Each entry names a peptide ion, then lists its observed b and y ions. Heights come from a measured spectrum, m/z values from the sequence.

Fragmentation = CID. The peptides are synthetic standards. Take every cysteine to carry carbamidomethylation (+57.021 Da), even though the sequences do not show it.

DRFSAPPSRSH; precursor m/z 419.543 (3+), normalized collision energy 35
156.077[20](y1)  272.135[100](b2)  289.140[10](b5 2+)  292.151[50](y5 2+)  337.666[110](b6 2+)  340.677[999](y6 2+)
376.196[20](y7 2+)  386.193[30](b7 2+)  399.210[40](y3)  486.242[100](y4)  493.246[20](y9 2+)  506.236[50](b4)
507.759[20](b9 2+)  551.275[30](b10 2+)  577.273[839](b5)  583.295[609](y5)  680.347[50](y6)

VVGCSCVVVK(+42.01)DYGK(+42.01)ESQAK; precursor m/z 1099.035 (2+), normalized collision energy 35
416.196[20](b4)  433.241[100](y4)  503.228[20](b5)  562.283[110](y5)  619.307[20](y10 2+)  663.259[90](b6)
704.834[10](b12 2+)  718.375[20](y12 2+)  732.389[100](y6)  733.344[20](b13 2+)  762.327[190](b7)  789.410[350](y7)
818.397[10](b14 2+)  861.396[360](b8)  891.441[20](y15 2+)  926.434[10](b16 2+)  952.473[370](y8)  960.464[370](b9)
971.456[20](y16 2+)  999.967[360](y17 2+)  1025.982[60](b18 2+)  1049.501[60](y18 2+)  1067.500[879](y9)  1130.570[270](b10)
1237.606[999](y10)  1245.597[150](b11)  1336.674[859](y11)  1408.660[160](b12)  1435.743[480](y12)  1465.681[60](b13)
1534.811[120](y13)  1635.787[110](b14)  1694.842[70](y14)  1764.829[100](b15)  1781.874[50](y15)  1851.862[10](b16)
1979.920[40](b17)  1998.926[10](y17)

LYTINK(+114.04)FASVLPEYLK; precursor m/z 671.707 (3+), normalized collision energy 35
277.155[80](b2)  325.181[20](y5 2+)  378.202[30](b3)  381.723[40](y6 2+)  423.260[10](y3)  431.258[10](y7 2+)
474.774[40](y8 2+)  491.286[30](b4)  497.771[20](b7 2+)  510.292[30](y9 2+)  533.290[70](b8 2+)  552.303[20](y4)
576.806[50](b9 2+)  583.826[20](y10 2+)  605.329[40](b5)  626.340[240](b10 2+)  649.356[999](y5)  682.882[20](b11 2+)
704.895[30](y11 2+)  761.917[60](y12 2+)  762.440[639](y6)  818.459[40](y13 2+)  847.467[80](b6)  861.508[150](y7)
868.983[340](y14 2+)  877.462[20](b14 2+)  934.004[30](b15 2+)  948.540[210](y8)  950.514[50](y15 2+)  994.536[30](b7)
1019.577[60](y9)  1065.573[40](b8)  1152.605[20](b9)  1251.673[20](b10)

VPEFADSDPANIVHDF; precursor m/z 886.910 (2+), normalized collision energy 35
326.171[20](b3)  418.172[250](y3)  456.732[10](y8 2+)  473.239[80](b4)  514.246[20](y9 2+)  517.241[160](y4)
544.277[140](b5)  557.762[80](y10 2+)  615.275[20](y11 2+)  630.325[150](y5)  659.304[300](b6)  724.328[20](y13 2+)
744.367[200](y6)  746.336[320](b7)  788.849[80](y14 2+)  804.370[639](b15 2+)  815.405[100](y7)  837.376[609](y15 2+)
861.362[739](b8)  912.457[999](y8)  958.415[20](b9)  1027.484[140](y9)  1029.452[120](b10)  1114.516[310](y10)
1143.495[120](b11)  1229.543[310](y11)  1256.579[180](b12)  1300.580[200](y12)  1355.648[280](b13)  1447.649[140](y13)
1576.691[70](y14)

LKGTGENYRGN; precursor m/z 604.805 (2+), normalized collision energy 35
242.186[120](b2)  299.208[10](b3)  346.183[20](y3)  400.255[20](b4)  457.277[20](b5)  509.247[50](y4)
510.267[100](b9 2+)  538.778[70](b10 2+)  548.263[360](y10 2+)  586.320[170](b6)  623.290[110](y5)  700.362[30](b7)
752.332[30](y6)  809.354[200](y7)  863.426[20](b8)  910.401[100](y8)  967.423[999](y9)

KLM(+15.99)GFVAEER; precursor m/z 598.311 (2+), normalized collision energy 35
175.119[80](y1)  242.186[90](b2)  304.162[999](y2)  382.212[20](b7 2+)  389.222[50](b3)  433.204[100](y3)
446.243[40](b4)  446.733[10](b8 2+)  477.721[60](y8 2+)  504.241[330](y4)  511.255[10](b9 2+)  534.263[220](y9 2+)
603.310[150](y5)  692.380[110](b6)  750.378[180](y6)  763.417[50](b7)  807.400[829](y7)  892.460[789](b8)
954.435[699](y8)  1021.502[150](b9)  1067.519[589](y9)

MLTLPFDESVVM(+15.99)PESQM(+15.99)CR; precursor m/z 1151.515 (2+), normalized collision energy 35
482.185[20](y3)  610.244[20](y4)  697.276[60](y5)  703.385[10](b6)  800.326[20](y13 2+)  818.412[30](b7)
922.387[230](y15 2+)  923.371[999](y7)  947.454[30](b8)  978.929[140](y16 2+)  1029.453[60](y17 2+)  1034.486[20](b9)
1070.406[390](y8)  1133.555[60](b10)  1169.475[200](y9)  1232.623[30](b11)  1268.543[60](y10)  1355.575[70](y11)
1379.659[120](b12)  1484.618[60](y12)  1599.645[30](y13)  1605.754[20](b14)  1843.766[140](y15)

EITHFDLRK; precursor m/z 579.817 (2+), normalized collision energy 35
243.134[20](b2)  303.214[20](y2)  344.182[40](b3)  408.230[250](y6 2+)  416.298[999](y3)  458.754[629](y7 2+)
481.241[80](b4)  506.764[519](b8 2+)  515.296[410](y8 2+)  531.325[190](y4)  628.309[70](b5)  678.393[350](y5)
743.336[729](b6)  815.452[160](y6)  856.420[20](b7)  916.500[150](y7)  1012.521[70](b8)

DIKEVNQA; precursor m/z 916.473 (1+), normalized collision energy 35
332.156[40](y3)  357.213[350](b3)  431.225[50](y4)  486.256[539](b4)  560.267[130](y5)  585.324[999](b5)
688.362[829](y6)  699.367[420](b6)  801.446[999](y7)  827.426[889](b7)